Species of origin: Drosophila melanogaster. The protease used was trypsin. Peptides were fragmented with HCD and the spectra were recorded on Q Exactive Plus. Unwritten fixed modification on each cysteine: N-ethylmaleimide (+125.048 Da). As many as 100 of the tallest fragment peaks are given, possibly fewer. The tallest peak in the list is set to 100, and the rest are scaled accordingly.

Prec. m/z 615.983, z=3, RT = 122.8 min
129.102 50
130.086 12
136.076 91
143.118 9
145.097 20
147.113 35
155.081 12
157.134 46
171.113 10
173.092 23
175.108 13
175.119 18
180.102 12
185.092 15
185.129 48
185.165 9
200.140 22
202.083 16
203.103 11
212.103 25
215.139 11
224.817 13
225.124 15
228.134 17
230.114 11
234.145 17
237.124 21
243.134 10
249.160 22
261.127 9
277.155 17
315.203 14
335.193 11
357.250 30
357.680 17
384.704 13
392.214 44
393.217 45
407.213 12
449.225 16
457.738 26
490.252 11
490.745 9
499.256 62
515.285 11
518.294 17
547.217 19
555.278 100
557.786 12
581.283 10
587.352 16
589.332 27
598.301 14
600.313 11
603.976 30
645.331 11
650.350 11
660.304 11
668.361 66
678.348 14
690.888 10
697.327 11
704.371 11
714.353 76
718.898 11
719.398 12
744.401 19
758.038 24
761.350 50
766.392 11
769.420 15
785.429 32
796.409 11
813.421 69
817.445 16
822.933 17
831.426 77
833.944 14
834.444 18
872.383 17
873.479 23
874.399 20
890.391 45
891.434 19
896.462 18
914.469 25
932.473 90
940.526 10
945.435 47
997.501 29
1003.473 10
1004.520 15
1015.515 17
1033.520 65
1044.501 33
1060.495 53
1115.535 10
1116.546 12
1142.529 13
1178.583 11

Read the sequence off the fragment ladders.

The precursor at m/z 615.983, charge 3+, has a neutral mass of 1844.927 Da.

Take water plus a proton (19.018) as the start and read the y series from the C-terminus:
y1 147.113: +128.095 = K
y2 234.145: +87.032 = S
y3 335.193: +101.048 = T
y4 392.214: +57.021 = G
y5 555.278: +163.064 = Y
y6 668.361: +113.083 = L/I
y7 831.426: +163.065 = Y
y8 932.473: +101.047 = T
y9 1033.520: +101.047 = T
Final y -> MH+: 812.41 = residues not identified by this step

b ions in order from the N-terminus, measured from a proton (1.007):
b2 202.083: +201.076 = possibly N + S
b? 600.313: +398.230 = residues not identified by this step
b? 714.353: +114.040 = N
b? 813.421: +99.068 = V
b? 914.469: +101.048 = T
b? 1015.515: +101.046 = T
b? 1178.583: +163.068 = Y

So far the sequence reads <201.076><398.230>NVTTYLYGTSK, with masses in place of the unread parts. Any L could be I.

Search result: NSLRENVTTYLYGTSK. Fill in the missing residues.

201.076: NS, 201.075 by calculation
398.230: LRE, 398.228 by calculation
Whole peptide: calculated 1844.927 Da, measured 1844.927.

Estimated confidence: high
Matched peaks: 555.278 = y5, 136.076 = Y immonium, 932.473 = y8, 831.426 = y7, 714.353 = b6, 813.421 = b7, 668.361 = y6, 1033.520 = y9, 499.256 = b9-H2O²⁺, 129.102 = y1-H2O, 392.214 = y4, 147.113 = y1, 785.429 = a7, 997.501 = b9-H2O, 457.738 = b8²⁺, 914.469 = b8, 249.160 = int(YL-CO), 896.462 = b8-H2O, 822.933 = y14²⁺, 1015.515 = b9, 277.155 = int(YL), 234.145 = y2, 357.680 = b6²⁺, 202.083 = b2, 449.225 = b8-NH3²⁺, 185.092 = int(TT-H2O), 175.108 = int(TT-CO), 130.086 = y1-NH3, 407.213 = b7²⁺, 766.392 = y13²⁺, 600.313 = b5, 335.193 = y3, 1178.583 = b10, 203.103 = int(TT), 650.350 = y6-H2O, 697.327 = b6-NH3, 581.283 = b10-NH3²⁺
Probable second peptide in the scan: ATGLETLCDGK, 2+, precursor 616.79. Ions: 173.092 = b2, 230.114 = b3, 547.217 = y4, 660.304 = y5, 761.350 = y6, 890.391 = y7, 1003.473 = y8, 1060.495 = y9